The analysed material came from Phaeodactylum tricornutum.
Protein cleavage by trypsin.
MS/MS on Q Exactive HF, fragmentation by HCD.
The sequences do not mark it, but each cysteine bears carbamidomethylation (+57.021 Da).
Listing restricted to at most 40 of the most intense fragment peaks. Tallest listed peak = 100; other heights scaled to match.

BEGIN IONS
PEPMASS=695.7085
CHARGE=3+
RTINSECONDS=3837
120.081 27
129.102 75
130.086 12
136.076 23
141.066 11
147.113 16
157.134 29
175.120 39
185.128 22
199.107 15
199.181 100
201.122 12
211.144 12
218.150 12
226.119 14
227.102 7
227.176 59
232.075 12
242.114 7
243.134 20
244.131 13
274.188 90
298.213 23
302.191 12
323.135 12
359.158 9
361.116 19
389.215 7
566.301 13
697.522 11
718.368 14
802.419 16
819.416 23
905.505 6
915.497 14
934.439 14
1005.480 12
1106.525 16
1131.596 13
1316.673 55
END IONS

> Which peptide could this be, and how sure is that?
LLAIDDKPLTADTTVEDVR, confident

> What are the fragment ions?
157.13 (internal LA-CO), 175.12 (y1+), 185.13 (internal LA), 199.18 (a2+), 201.12 (internal TV), 211.14 (internal PL), 227.18 (b2+), 244.13 (internal DK), 274.19 (y2+), 298.21 (b3+), 359.16 (internal DDK), 389.22 (y3+), 718.37 (y6+), 819.42 (y7+), 934.44 (y8+), 1005.48 (y9+), 1106.53 (y10+), 1316.67 (y12+)

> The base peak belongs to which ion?
The ion a2+ gives the peak at m/z 199.181; it corresponds to the first 2 residues (LL), charge 1+, minus CO.